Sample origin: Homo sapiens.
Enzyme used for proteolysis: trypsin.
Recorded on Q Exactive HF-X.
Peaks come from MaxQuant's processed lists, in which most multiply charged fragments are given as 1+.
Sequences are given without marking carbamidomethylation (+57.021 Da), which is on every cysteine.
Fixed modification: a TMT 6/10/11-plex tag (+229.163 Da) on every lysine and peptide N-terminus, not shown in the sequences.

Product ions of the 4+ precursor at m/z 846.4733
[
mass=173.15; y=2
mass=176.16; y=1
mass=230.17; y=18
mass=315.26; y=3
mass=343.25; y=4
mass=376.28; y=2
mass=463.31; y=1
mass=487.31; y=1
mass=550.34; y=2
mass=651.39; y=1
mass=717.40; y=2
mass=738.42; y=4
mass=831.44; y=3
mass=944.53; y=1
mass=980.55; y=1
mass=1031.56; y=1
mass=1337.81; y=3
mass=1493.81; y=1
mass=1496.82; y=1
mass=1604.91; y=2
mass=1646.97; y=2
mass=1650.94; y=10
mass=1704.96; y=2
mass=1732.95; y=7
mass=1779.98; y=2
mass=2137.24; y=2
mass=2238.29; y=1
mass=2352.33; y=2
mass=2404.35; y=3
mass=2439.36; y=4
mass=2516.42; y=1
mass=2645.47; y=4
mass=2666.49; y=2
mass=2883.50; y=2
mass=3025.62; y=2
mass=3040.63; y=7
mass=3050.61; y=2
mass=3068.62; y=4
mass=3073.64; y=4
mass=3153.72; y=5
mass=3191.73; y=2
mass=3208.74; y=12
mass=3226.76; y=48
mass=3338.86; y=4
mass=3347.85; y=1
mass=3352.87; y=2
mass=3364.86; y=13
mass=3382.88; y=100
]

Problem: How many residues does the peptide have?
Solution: Peptide length = 23 residues.

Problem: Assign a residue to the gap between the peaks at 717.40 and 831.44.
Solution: With a residue mass of 114.04, asparagine (N) matches the gap of 114.04.

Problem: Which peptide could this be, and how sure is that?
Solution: IGSTENISNTKEPSEKLESTSSK - secure

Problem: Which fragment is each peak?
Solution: 230.17 -> whole tag, 315.26 -> a1, 343.25 -> b1, 376.28 -> y1, 463.31 -> y2, 487.31 -> b3, 550.34 -> y3, 651.39 -> y4, 717.40 -> b5, 738.42 -> y5, 831.44 -> b6, 944.53 -> b7, 980.55 -> y7, 1031.56 -> b8, 1337.81 -> y8, 1650.94 -> y11, 1704.96 -> a12, 1732.95 -> b12, 1779.98 -> y12, 2137.24 -> y13, 2238.29 -> y14, 2352.33 -> y15, 2439.36 -> y16, 2516.42 -> b17, 2645.47 -> b18, 2666.49 -> y18, 3040.63 -> y22, 3382.88 -> parent

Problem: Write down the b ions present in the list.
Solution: b1, b3, b5, b6, b7, b8, b12, b17 and b18.

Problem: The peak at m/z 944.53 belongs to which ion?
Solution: m/z 944.53 is b7: the first 7 residues (IGSTENI), charge 1+.

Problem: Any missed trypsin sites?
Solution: 2 in total, after K11 and K16.

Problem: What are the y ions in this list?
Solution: y1, y2, y3, y4, y5, y7, y8, y11, y12, y13, y14, y15, y16, y18 and y22.